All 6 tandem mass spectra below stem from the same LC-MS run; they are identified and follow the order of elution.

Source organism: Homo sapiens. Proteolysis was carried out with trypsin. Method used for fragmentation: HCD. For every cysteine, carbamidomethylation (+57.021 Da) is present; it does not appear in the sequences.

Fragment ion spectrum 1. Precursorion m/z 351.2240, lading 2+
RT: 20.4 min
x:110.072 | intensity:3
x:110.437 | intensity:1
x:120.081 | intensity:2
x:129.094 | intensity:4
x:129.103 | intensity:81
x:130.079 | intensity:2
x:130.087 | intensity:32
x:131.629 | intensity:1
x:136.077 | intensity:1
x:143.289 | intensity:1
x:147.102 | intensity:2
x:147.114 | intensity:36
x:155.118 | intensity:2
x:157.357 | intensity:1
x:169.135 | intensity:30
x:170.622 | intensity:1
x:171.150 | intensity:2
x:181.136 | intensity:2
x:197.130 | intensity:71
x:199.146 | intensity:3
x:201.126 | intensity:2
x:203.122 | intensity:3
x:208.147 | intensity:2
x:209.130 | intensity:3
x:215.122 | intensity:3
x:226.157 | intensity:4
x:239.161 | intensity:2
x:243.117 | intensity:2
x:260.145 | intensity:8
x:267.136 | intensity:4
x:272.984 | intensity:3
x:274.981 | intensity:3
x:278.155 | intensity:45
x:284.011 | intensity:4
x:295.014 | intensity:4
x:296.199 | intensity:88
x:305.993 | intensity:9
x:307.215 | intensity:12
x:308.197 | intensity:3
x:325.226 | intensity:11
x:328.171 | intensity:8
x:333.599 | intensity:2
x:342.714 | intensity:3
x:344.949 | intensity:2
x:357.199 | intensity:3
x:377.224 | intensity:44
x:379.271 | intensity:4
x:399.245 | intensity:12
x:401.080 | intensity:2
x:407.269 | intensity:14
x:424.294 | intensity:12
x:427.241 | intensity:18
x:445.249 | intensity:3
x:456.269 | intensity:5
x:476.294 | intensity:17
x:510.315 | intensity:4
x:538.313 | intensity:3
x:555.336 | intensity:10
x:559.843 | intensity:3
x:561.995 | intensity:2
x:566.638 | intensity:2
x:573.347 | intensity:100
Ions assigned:
- 147.114: y1 +K
- 278.155: y2 +M
- 377.224: y3 +V
- 476.294: y4 +V
- 573.347: y5 +P
- 226.157: b2 +KP
- 325.226: b3 +V
- 424.294: b4 +V
- 555.336: b5 +M
- 129.103: y1-H2O
- 130.087: y1-NH3
- 260.145: y2-H2O
- 208.147: b2-H2O
- 209.130: b2-NH3
- 307.215: b3-H2O
- 308.197: b3-NH3
- 407.269: b4-NH3
- 538.313: b5-NH3
- 342.714: prec-NH3²⁺
- 169.135: int PV-CO
- 171.150: int VV-CO
- 197.130: int PV
- 199.146: int VV
- 296.199: int PVV
- 427.241: int PVVM
Peptide: KPVVMK (firm)
Order not fixed by the main ion series: none

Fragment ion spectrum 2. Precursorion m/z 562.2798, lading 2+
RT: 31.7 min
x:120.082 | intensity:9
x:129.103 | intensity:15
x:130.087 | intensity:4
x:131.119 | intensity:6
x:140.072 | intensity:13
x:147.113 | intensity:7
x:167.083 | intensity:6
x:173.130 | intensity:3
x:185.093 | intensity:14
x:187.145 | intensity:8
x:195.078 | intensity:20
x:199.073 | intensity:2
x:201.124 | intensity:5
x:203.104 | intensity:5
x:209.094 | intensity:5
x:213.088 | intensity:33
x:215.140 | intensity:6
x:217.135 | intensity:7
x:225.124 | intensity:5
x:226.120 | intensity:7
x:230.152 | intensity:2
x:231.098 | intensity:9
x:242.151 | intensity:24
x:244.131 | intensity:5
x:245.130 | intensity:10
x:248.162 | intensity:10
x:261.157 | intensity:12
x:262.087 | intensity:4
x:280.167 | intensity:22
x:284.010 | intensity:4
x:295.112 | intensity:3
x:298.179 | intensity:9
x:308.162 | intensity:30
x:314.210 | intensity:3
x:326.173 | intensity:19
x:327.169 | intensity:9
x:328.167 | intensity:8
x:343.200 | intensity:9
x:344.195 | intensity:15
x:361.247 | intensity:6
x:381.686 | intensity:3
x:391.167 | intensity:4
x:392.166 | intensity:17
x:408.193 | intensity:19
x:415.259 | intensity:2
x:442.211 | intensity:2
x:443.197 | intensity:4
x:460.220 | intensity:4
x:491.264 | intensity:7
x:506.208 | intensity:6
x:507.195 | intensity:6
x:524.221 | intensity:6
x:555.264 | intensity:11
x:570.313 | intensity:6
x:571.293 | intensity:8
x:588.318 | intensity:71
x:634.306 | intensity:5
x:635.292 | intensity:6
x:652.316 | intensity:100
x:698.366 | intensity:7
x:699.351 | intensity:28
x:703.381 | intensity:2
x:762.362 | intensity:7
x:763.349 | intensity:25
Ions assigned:
- 147.113: y1 +K
- 261.157: y2 +N
- 408.193: y3 +M(ox)
- 555.264: y4 +F
- 652.316: y5 +P
- 231.098: b2 +ET
- 129.103: y1-H2O
- 130.087: y1-NH3
- 244.131: y2-NH3
- 344.195: y3-CH4SO
- 391.167: y3-NH3
- 491.264: y4-CH4SO
- 588.318: y5-CH4SO
- 635.292: y5-NH3
- 763.349: y6-NH3
- 213.088: b2-H2O
- 326.173: b3-H2O
- 203.104: a2
- 343.200: int TIQ
- 392.166: int PFM(ox)
- 506.208: int PFM(ox)N
- 120.082: imm(F)
Peptide: ETIQPFM(ox)NK (firm)
From protein: Ectonucleoside triphosphate diphosphohydrolase 4 (ENTPD4, Q9Y227) | Order not fixed by the main ion series: E1-T2, I3-Q4

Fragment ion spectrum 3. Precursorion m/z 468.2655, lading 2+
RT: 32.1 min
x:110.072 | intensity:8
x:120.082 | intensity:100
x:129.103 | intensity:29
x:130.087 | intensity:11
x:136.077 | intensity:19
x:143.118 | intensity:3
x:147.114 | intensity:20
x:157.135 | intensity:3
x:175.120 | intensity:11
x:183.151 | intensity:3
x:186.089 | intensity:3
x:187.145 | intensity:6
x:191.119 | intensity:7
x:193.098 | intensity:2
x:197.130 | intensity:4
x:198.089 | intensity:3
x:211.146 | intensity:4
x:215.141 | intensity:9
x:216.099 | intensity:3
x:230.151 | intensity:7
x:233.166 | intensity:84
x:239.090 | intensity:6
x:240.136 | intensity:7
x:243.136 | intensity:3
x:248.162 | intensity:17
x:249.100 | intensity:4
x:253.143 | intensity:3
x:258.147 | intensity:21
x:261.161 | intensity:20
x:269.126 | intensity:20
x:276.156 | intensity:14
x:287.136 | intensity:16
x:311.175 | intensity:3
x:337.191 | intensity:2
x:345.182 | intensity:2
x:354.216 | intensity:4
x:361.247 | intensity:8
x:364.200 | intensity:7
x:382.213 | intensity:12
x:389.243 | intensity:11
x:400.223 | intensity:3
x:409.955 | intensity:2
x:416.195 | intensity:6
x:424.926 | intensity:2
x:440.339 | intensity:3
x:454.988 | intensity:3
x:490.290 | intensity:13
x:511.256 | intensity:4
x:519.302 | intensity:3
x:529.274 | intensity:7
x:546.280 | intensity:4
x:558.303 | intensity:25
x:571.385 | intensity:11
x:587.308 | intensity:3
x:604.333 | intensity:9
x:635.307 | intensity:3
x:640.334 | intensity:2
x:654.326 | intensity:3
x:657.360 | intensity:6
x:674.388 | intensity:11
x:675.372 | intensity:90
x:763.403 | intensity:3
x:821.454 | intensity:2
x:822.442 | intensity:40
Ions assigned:
- 147.114: y1 +K
- 276.156: y2 +Q(deam)
- 389.243: y3 +I
- 490.290: y4 +T
- 604.333: y5 +N
- 675.372: y6 +A
- 822.442: y7 +F
- 261.161: b2 +IF
- 129.103: y1-H2O
- 130.087: y1-NH3
- 258.147: y2-H2O
- 587.308: y5-NH3
- 657.360: y6-H2O
- 233.166: a2
- 186.089: int AN
- 187.145: int TI-CO
- 197.130: int TI-H2O
- 198.089: int NT-H2O
- 215.141: int TI
- 216.099: int NT
- 243.136: int IQ(deam)
- 269.126: int ANT-H2O
- 287.136: int ANT
- 400.223: int ANTI
- 120.082: imm(F)
Peptide: IFANTIQ(deam)K (firm)
From protein: Ectonucleoside triphosphate diphosphohydrolase 4 (ENTPD4, Q9Y227) | Order not fixed by the main ion series: none

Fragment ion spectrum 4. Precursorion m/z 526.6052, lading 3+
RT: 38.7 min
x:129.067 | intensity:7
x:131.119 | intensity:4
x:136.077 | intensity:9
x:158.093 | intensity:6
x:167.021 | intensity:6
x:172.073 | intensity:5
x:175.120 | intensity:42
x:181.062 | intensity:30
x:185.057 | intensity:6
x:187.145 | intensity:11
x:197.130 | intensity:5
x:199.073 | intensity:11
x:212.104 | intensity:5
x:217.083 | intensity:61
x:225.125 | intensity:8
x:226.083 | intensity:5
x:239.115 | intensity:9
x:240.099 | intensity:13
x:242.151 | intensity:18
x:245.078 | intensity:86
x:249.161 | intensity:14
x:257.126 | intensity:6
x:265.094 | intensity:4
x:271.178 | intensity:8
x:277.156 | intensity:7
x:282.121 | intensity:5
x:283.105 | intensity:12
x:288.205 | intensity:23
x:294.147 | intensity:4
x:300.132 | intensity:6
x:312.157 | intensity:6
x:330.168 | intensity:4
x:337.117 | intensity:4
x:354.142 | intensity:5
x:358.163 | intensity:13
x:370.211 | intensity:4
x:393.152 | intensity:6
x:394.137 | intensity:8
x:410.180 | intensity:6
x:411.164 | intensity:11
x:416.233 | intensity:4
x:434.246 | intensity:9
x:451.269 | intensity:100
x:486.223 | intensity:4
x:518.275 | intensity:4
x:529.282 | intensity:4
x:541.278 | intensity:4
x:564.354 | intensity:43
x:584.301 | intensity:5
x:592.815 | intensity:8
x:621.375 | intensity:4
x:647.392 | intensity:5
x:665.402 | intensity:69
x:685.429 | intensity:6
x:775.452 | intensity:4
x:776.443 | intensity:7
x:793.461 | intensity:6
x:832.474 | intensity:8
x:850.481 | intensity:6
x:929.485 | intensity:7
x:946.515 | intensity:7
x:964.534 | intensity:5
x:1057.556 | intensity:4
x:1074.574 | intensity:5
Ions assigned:
- 175.120: y1 +R
- 288.205: y2 +L
- 451.269: y3 +Y
- 564.354: y4 +I
- 665.402: y5 +T
- 793.461: y6 +Q
- 850.481: y7 +G
- 964.534: y8 +N
- 245.078: b2 +DE
- 358.163: b3 +I
- 486.223: b4 +Q
- 158.093: y1-NH3
- 271.178: y2-NH3
- 434.246: y3-NH3
- 647.392: y5-H2O
- 775.452: y6-H2O
- 832.474: y7-H2O
- 946.515: y8-H2O
- 1074.574: y9-H2O
- 217.083: a2
- 330.168: a3
- 172.073: int NG
- 242.151: int IQ
- 249.161: int IY-CO
- 257.126: int QQ
- 277.156: int IY
- 300.132: int QNG
- 370.211: int IQQ
- 136.077: imm(Y)
Peptide: DEIQQNGQTIYLR (firm)
From protein: Ectonucleoside triphosphate diphosphohydrolase 4 (ENTPD4, Q9Y227) | Order not fixed by the main ion series: D1-E2

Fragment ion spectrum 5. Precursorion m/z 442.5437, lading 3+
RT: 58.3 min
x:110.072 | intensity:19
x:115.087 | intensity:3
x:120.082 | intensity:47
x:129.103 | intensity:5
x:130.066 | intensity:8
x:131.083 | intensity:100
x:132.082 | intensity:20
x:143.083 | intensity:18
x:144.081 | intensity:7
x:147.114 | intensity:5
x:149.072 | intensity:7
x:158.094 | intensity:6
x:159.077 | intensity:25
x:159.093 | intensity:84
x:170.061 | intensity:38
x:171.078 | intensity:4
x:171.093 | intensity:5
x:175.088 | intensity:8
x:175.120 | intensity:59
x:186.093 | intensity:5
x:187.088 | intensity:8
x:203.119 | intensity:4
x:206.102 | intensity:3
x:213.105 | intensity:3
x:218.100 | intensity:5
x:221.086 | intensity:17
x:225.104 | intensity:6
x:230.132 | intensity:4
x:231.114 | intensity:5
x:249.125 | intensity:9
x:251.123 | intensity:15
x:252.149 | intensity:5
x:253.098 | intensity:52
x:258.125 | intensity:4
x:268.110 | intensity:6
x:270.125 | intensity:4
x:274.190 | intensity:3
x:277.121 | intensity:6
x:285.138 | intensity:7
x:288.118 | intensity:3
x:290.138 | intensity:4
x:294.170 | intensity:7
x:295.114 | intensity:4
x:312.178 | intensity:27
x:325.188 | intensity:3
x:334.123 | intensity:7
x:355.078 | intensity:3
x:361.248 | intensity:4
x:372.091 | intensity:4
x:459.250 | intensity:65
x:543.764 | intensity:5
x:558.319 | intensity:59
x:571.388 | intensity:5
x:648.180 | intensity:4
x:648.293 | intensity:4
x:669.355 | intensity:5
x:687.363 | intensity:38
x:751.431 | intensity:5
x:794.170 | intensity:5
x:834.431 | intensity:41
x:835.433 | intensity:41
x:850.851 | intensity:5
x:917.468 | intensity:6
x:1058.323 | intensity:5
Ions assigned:
- 175.120: y1 +R
- 312.178: y2 +H
- 459.250: y3 +F
- 230.132: y3²⁺
- 558.319: y4 +V
- 687.363: y5 +E
- 834.431: y6 +F
- 159.077: b2 +SA
- 158.094: y1-NH3
- 294.170: y2-H2O
- 669.355: y5-H2O
- 917.468: y7-CH4SO
- 131.083: a2
- 249.125: int FE-CO
- 258.125: int AW
- 277.121: int FE
- 285.138: int FH
- 295.114: int M(ox)F
- 334.123: int WM(ox)
- 110.072: imm(H)
- 120.082: imm(F)
- 159.093: imm(W)
- 835.433: y6 M+1
Peptide: SAWM(ox)FEVFHR (firm)
From protein: Ectonucleoside triphosphate diphosphohydrolase 4 (ENTPD4, Q9Y227) | Order not fixed by the main ion series: S1-A2, W3-M4

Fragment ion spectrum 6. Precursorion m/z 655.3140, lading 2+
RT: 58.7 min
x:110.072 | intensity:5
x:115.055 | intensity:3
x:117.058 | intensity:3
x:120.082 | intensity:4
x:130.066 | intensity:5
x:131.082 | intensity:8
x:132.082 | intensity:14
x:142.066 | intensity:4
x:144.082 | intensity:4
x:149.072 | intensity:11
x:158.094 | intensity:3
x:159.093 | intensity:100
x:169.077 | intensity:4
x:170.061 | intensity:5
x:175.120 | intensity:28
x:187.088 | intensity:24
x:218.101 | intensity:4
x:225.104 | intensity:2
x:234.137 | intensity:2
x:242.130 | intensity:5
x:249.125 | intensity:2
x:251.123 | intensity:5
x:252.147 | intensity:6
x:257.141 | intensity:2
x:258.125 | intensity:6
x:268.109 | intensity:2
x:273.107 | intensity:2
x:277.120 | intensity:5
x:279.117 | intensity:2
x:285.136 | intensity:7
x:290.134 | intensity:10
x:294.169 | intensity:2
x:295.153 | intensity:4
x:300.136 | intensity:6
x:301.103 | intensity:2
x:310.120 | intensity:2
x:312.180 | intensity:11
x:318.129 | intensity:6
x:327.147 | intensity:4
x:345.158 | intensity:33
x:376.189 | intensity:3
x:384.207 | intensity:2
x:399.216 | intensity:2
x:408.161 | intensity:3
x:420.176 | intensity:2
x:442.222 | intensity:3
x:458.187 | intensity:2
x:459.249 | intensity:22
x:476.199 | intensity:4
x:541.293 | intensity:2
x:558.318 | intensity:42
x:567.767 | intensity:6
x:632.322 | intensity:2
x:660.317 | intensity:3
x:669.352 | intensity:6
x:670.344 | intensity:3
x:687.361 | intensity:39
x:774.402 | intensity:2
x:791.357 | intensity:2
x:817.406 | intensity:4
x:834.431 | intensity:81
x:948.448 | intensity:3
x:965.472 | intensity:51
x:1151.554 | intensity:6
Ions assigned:
- 175.120: y1 +R
- 312.180: y2 +H
- 459.249: y3 +F
- 558.318: y4 +V
- 687.361: y5 +E
- 834.431: y6 +F
- 965.472: y7 +M
- 1151.554: y8 +W
- 345.158: b3 +SAW
- 476.199: b4 +M
- 158.094: y1-NH3
- 294.169: y2-H2O
- 295.153: y2-NH3
- 442.222: y3-NH3
- 541.293: y4-NH3
- 669.352: y5-H2O
- 817.406: y6-NH3
- 948.448: y7-NH3
- 567.767: y8-NH3²⁺
- 327.147: b3-H2O
- 458.187: b4-H2O
- 131.082: a2
- 249.125: int FE-CO
- 251.123: int MF-CO
- 257.141: int FH-CO
- 258.125: int AW
- 277.120: int FE
- 279.117: int MF
- 285.136: int FH
- 290.134: int WM-CO
- 318.129: int WM
- 376.189: int FEV
- 384.207: int VFH
- 408.161: int MFE
- 110.072: imm(H)
- 120.082: imm(F)
- 159.093: imm(W)
Peptide: SAWMFEVFHR (firm)
From protein: Ectonucleoside triphosphate diphosphohydrolase 4 (ENTPD4, Q9Y227) | Order not fixed by the main ion series: S1-A2